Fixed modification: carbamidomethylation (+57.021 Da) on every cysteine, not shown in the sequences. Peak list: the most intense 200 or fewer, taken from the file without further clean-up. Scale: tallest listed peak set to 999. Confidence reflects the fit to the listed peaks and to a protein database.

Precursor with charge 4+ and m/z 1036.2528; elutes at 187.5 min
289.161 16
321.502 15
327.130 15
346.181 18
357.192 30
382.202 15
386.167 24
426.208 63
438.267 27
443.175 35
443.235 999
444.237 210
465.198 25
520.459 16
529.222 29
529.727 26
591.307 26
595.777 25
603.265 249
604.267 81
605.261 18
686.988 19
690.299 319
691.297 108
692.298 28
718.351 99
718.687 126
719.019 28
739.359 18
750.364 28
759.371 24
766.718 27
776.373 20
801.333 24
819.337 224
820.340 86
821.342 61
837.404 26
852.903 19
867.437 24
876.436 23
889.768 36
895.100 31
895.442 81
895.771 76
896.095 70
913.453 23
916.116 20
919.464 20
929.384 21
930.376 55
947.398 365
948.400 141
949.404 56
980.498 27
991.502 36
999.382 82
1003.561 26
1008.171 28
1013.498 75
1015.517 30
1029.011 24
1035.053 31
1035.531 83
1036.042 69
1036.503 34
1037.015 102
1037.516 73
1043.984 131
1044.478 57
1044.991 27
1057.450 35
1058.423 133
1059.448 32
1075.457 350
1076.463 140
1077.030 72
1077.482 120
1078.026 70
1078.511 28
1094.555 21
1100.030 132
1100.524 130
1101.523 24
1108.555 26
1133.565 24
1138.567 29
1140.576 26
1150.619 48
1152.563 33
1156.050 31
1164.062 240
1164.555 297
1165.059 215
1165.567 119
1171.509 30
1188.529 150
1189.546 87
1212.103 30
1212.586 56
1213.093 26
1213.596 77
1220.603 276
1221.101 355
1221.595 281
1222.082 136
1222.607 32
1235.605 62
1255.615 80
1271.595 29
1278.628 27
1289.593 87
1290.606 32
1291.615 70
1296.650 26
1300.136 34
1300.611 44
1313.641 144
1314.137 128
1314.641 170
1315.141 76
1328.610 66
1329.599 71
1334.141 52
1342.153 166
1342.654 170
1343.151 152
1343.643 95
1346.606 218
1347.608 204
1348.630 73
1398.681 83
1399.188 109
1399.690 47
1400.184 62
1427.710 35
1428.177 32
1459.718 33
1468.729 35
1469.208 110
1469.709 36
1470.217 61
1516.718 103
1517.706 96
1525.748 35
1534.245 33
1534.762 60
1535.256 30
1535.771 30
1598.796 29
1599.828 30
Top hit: SSPDMNETHPLSQLHSGPGLLQLWGLGTLQQESCPGNR
Certainty: 99%
PTMs: only the fixed ones | Share of listed intensity explained: 73% | Cleavages seen: 19 of 37 | Protein: General transcription factor 3C polypeptide 2 (GTF3C2, Q8WUA4) | Protein positions: 419-456 | Measured neutral mass: 4140.982 Da | Order not shown by the fragments: S1-H9, P10-L11, S12-L20, N37-R38
Annotation: y2 289.161 | y3 346.181 | y4 443.235 | y5 603.265 | y6 690.299 | y7 819.337 | y8 947.398 | y9 1075.457 | y10 1188.529 | y11 1289.593 | y12 1346.606 | y14 1516.718 | y18(2+) 1029.011 | b9 999.382 | b11(2+) 605.261 | b21(2+) 1100.030 | b22(2+) 1164.062 | b22(3+) 776.373 | b23(2+) 1220.603 | b24(2+) 1313.641 | b25(2+) 1342.153 | b25(3+) 895.100 | b26(2+) 1398.681 | b29(2+) 1534.245 | b31(3+) 1108.555 | y4-NH3 426.208 | y7-H2O 801.333 | y8-H2O 929.384 | y8-NH3 930.376 | y8-H2O(2+) 465.198 | y9-H2O 1057.450 | y9-NH3 1058.423 | y9-H2O(2+) 529.222 | y10-NH3 1171.509 | y11-H2O 1271.595 | y12-H2O 1328.610 | y12-NH3 1329.599 | y19-NH3(2+) 1077.030 | b23-NH3(2+) 1212.103 | b28-H2O(2+) 1468.729 | b28-NH3(2+) 1469.208 | b29-NH3(2+) 1525.748 | int(LWG) 357.192 | int(QQE) 386.167 | y4 isotope 444.237 | y9-H2O(2+) isotope 529.727 | y5 isotope 604.267 | y6 isotope 691.297 | y6 2nd isotope 692.298 | y7 isotope 820.340 | y7 2nd isotope 821.342 | b25(3+) isotope 895.442 | b25(3+) 2nd isotope 895.771 | y8 isotope 948.400 | y8 2nd isotope 949.404 | y9 isotope 1076.463 | b21(2+) isotope 1100.524 | b22(2+) isotope 1164.555 | b22(2+) 2nd isotope 1165.059 | b22(2+) 3rd isotope 1165.567 | b23(2+) isotope 1221.101 | b23(2+) 2nd isotope 1221.595 | y11 isotope 1290.606 | b24(2+) isotope 1314.137 | b24(2+) 2nd isotope 1314.641 | b24(2+) 3rd isotope 1315.141 | b25(2+) isotope 1342.654 | b25(2+) 2nd isotope 1343.151 | b25(2+) 3rd isotope 1343.643 | y12 isotope 1347.608 | b26(2+) isotope 1399.188 | b26(2+) 2nd isotope 1399.690 | b26(2+) 3rd isotope 1400.184 | b28-NH3(2+) isotope 1469.709 | b28-NH3(2+) 2nd isotope 1470.217

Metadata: Taxonomy: Homo sapiens. Sample details: strain: LoVo. Dissociation method: HCD.